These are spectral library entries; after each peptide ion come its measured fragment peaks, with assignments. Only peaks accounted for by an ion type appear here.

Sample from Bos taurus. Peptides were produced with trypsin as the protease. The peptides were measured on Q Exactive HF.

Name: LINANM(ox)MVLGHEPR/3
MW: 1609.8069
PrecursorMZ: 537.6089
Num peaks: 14
158.0936 13 y1-NH3
175.1188 58 y1
199.1802 100 a2
227.1745 30 b2
272.1708 54 y2
346.1796 9 y6-NH3^2
401.2151 11 y3
520.2709 30 y4-H2O
595.2979 27 y5
690.3619 30 y6-H2O
692.8280 14 y12^2
708.3823 28 y6
807.4532 22 y7
938.4855 14 y8
Posterior probability: 0.85
Close rivals: LINANMM(ox)VLGHEPR, 0.10